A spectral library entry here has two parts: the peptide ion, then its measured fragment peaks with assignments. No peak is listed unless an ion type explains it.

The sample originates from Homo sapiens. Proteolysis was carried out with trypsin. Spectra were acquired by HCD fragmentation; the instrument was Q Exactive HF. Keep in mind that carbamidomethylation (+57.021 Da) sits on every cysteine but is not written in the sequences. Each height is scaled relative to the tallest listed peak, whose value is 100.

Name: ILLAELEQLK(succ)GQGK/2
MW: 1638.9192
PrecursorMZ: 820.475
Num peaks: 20
129.103 35 y1-H2O
130.087 15 y1-NH3
147.114 29 y1
199.182 65 a2
204.135 29 y2
227.177 100 b2
314.174 31 int. LAE
340.263 29 b3
389.219 67 y4
540.329 16 b5
617.329 36 y5
730.415 25 y6
841.434 16 y7-NH3
858.466 24 y7
970.504 13 y8-NH3
987.518 43 y8
1100.600 33 y9
1229.637 26 y10
1300.670 32 y11
1413.756 20 y12
Match confidence: probable

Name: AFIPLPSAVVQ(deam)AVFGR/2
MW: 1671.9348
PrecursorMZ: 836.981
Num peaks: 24
120.082 27 immonium F
175.119 17 y1
183.150 45 int. IP-CO
185.092 7 int. PS
191.120 24 a2
211.146 24 int. IP
219.113 52 b2
238.120 5 int. PSA-H2O
256.129 9 int. PSA
332.196 8 b3
355.199 11 int. PSAV
379.210 6 y3
549.322 10 y5
566.316 44 y11 2+
671.373 5 y13 2+
678.361 17 y6
727.919 5 y14 2+
777.428 26 y7
876.492 13 y8
947.539 9 y9
1034.562 14 y10
1131.626 100 y11
1244.710 9 y12
1341.734 87 y13
Match confidence: confident